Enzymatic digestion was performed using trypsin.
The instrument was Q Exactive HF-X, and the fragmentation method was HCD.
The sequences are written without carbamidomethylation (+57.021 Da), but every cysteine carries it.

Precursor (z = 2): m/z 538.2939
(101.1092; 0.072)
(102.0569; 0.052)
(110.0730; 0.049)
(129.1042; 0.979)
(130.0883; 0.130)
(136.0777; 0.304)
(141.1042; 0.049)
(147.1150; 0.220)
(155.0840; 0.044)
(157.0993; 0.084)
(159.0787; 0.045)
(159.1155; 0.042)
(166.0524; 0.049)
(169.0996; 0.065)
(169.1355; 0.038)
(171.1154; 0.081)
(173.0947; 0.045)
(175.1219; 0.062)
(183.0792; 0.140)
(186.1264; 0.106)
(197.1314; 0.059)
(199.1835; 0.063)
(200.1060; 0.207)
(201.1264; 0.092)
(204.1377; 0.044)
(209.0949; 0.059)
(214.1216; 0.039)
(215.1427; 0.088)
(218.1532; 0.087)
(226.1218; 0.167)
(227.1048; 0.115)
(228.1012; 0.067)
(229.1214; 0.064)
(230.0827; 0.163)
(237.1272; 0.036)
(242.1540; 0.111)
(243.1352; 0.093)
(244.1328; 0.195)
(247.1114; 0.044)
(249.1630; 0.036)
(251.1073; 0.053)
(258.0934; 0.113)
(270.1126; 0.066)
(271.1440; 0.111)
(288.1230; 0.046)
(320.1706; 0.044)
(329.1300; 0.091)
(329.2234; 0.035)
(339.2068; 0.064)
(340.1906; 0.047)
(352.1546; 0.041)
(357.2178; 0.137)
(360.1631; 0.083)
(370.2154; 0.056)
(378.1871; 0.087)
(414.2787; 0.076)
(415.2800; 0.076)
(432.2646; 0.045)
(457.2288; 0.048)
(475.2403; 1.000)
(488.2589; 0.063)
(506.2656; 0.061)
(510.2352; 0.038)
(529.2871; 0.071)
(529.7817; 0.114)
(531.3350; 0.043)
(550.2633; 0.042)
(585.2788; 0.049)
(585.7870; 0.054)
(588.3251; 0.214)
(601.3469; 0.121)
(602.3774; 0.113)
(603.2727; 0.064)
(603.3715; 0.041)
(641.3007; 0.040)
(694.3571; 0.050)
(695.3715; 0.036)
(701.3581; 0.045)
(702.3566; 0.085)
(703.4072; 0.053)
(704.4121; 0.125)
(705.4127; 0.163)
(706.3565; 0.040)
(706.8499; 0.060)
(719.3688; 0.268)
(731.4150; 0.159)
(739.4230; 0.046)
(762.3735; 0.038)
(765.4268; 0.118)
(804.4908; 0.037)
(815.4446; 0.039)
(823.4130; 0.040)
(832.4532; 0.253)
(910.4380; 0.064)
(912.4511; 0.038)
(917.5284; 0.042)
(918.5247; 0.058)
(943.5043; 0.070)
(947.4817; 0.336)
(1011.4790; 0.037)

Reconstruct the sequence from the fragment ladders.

Converting the precursor at m/z 538.2939 (2+) to neutral mass gives 1074.573 Da.

y ladder, starting at 19.018 for water plus a proton, read from the C-terminus:
y1 147.1150: +128.0972 = K
y2 218.1532: +71.0382 = A
y3 378.1871: +160.0339 = C(+57.02)
y4 475.2403: +97.0532 = P
y5 588.3251: +113.0848 = L/I
y6 719.3688: +131.0437 = M
y7 832.4532: +113.0844 = L/I
y8 947.4817: +115.0285 = D
What is left from the last y ion to MH+: 128.10 = K

b series | from N-terminus | start H+ (1.007):
b2 244.1328: +243.1255 = a gap that fits D + K, or R + S (order open)
b3 357.2178: +113.0850 = L/I
b4 488.2589: +131.0411 = M
b5 601.3469: +113.0880 = L/I

The matching peptide is KDIMLPCAK; 1074.557 Da is its calculated mass. The mass differences alone cannot distinguish L from I.

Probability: 99%
What each peak is: 475.2403 [y4], 129.1042 [y1-H2O], 947.4817 [y8], 719.3688 [y6], 832.4532 [y7], 147.1150 [y1], 588.3251 [y5], 244.1328 [b2], 226.1218 [b2-H2O], 357.2178 [b3], 130.0883 [y1-NH3], 601.3469 [b5], 227.1048 [b2-NH3], 529.7817 [precursor-NH3²⁺], 201.1264 [y2-NH3], 329.1300 [int. PCA], 218.1532 [y2], 378.1871 [y3], 360.1631 [int. DIM], 101.1092 [a1], 529.2871 [precursor-H2O²⁺], 339.2068 [b3-H2O], 488.2589 [b4], 457.2288 [y4-H2O], 340.1906 [b3-NH3], 912.4511 [b8-NH3], 329.2234 [a3]
Probably co-isolated: AQLEASTSEFDREK (3+, m/z 537.60): 200.1060 [b2], 432.2646 [y3], 694.3571 [y5], 701.3581 [b7], 910.4380 [y7]